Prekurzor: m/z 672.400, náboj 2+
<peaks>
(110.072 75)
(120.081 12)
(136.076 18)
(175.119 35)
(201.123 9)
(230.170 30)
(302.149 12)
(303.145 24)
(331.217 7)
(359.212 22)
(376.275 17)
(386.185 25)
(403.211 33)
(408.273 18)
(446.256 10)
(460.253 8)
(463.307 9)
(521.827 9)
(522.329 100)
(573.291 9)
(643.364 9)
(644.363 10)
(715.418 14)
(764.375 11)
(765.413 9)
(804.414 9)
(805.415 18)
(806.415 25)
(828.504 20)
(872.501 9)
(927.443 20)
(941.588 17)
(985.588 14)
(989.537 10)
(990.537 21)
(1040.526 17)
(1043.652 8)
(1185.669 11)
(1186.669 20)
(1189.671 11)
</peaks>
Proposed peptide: [+229.1629]-ELGSVLLPMR
Reliability: firm, 99%
Alternatives: none
Mods: a TMT 6/10/11-plex tag on the N-terminus | Formula: C57[13C]4H107N14[15N]O16S | Share of listed intensity explained: 29% | Cleavages seen: 6 of 9
Fragment assignments:
175.119  y1
403.211  y3
230.170  whole tag
386.185  y3-17
359.212  b1
828.504  b6
941.588  b7
715.418  b5
985.588  y9
872.501  y8
331.217  a1

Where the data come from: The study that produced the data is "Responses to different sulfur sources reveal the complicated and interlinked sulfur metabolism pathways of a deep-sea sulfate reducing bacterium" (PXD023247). Biological source: Oceanidesulfovibrio marinus. Experimental condition: run type: fraction series; strain: CS1; material: cells. Protease: trypsin. Note that the data were acquired on Q Exactive Plus with HCD fragmentation.